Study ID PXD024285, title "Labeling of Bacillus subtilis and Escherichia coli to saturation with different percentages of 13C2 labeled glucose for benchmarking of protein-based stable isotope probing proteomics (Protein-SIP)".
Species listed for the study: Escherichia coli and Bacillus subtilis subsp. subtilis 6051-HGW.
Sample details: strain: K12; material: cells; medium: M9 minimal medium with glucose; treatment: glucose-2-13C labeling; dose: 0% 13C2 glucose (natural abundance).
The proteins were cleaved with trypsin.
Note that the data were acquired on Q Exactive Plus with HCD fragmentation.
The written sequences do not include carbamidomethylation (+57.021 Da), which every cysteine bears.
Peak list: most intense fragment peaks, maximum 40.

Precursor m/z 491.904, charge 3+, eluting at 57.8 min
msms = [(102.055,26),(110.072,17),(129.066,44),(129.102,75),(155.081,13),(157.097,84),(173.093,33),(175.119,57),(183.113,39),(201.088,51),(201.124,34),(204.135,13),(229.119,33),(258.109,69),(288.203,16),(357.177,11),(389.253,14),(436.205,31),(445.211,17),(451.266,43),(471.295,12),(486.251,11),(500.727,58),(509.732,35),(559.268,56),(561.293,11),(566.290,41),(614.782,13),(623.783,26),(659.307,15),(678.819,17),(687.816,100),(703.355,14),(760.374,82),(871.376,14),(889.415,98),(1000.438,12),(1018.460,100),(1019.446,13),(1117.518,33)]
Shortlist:
1. VGAEVEEGHDYIR | near certain
Elemental formula: C63H96N18O23
Calculated mass: 1472.6896 Da
Cleavages seen: 12 of 12
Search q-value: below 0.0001
Source protein: 3-phosphoshikimate 1-carboxyvinyltransferase (aroA, P0A6D4)
Species: Escherichia coli
Observed mass: 1472.690 Da
Peak annotations:
102.055	immonium E
110.072	immonium H
129.066	int. GA
129.102	a2
157.097	b2
173.093	int. AE-CO
175.119	y1
201.088	int. AE
201.124	int. EV-CO
229.119	int. EV
258.109	int. GAE
288.203	y2
357.177	b4
436.205	y7-H2O²⁺
445.211	y7²⁺
451.266	y3
500.727	y8-H2O²⁺
509.732	y8²⁺
559.268	y9²⁺
566.290	y4
614.782	y10-H2O²⁺
623.783	y10²⁺
659.307	y11²⁺
678.819	y12-H2O²⁺
687.816	y12²⁺
703.355	y5
760.374	y6
889.415	y7
1018.460	y8
1117.518	y9